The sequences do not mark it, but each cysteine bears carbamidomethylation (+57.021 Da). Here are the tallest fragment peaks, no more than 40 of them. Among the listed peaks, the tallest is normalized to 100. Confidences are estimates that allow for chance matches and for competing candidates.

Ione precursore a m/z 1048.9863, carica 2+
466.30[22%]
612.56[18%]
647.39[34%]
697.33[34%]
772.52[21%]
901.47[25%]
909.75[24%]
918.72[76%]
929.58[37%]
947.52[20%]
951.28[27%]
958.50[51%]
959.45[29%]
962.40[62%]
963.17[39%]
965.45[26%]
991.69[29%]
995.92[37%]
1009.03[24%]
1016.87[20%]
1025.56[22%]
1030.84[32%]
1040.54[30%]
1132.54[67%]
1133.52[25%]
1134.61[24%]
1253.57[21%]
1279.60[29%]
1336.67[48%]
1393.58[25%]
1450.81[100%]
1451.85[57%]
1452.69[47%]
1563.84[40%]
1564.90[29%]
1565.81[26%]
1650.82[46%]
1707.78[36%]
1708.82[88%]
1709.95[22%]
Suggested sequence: SSSKGSIGGGFSSGGFSGGSFSR
Confidence: 50%
Competing matches: SSSKGSLGGGFSSGGFSGGSFSR (prob. 50%)
Fragment matches (top candidate):
mz,ion
697.33,y7
901.47,y9
958.50,y10
1132.54,y12
1279.60,y13
1336.67,y14
1393.58,y15
1450.81,y16
1563.84,y17
1650.82,y18
1707.78,y19
647.39,b7
965.45,b11
1253.57,b15
947.52,b11-H2O
918.72,y20++ or b21++
962.40,y21++ or b22++
959.45,y10 iso1
1133.52,y12 iso1
1451.85,y16 iso1
1564.90,y17 iso1

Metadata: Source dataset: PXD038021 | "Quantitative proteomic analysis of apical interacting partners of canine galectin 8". Organism: Canis lupus familiaris. Sample conditions: treatment: GST-galectin 8 pull-down; extract: apical biotinylation and two-step affinity purification. Digestion was done with trypsin. MS instrument: LTQ Orbitrap Elite | fragmentation: CID. Fragment tolerance: 0.5 m/z.